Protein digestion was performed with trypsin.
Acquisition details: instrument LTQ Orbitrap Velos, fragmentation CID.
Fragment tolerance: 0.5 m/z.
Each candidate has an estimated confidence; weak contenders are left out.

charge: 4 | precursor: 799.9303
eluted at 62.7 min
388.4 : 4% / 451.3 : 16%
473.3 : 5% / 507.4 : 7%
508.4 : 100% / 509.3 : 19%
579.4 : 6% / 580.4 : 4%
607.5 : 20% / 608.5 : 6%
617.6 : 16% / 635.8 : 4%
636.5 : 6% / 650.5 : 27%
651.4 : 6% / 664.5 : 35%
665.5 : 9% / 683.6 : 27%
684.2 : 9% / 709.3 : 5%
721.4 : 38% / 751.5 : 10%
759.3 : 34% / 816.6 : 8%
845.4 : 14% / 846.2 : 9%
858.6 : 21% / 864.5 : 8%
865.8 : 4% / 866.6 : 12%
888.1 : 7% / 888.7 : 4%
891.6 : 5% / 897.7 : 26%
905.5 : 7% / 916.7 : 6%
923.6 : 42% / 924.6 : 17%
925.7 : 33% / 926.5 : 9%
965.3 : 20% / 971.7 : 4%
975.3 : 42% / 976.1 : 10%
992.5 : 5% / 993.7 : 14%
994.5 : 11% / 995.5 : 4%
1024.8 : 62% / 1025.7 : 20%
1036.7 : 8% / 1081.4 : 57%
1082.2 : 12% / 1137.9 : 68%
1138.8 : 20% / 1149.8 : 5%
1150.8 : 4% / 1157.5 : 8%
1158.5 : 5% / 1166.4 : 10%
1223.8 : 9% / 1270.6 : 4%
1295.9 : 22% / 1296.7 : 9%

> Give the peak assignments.
451.3: y1 | 508.4: y2 | 509.3: y2 13C | 579.4: b9(2+) | 607.5: y3 | 608.5: y3 13C | 617.6: b12(3+) | 635.8: b10(2+) | 650.5: b13(3+) | 664.5: y4 | 665.5: y4 13C | 683.6: b14(3+) | 709.3: b11(2+) | 721.4: b15(3+) | 751.5: y5 | 845.4: b19(3+) | 866.6: y6 | 905.5: y7-H2O | 923.6: y7 | 924.6: y7 13C | 925.7: b12(2+) | 975.3: b13(2+) | 1024.8: b14(2+) | 1036.7: y8 | 1081.4: b15(2+) | 1137.9: b16(2+) | 1149.8: y9 | 1157.5: b9 | 1158.5: b9 13C | 1166.4: b17(2+) | 1223.8: b18(2+) | 1270.6: b10 | 1295.9: b20(2+)

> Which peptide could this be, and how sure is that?
(ac)-GTRDDEYDYLFK(itraq8)VVLIGDSGVGK(itraq8) - 99%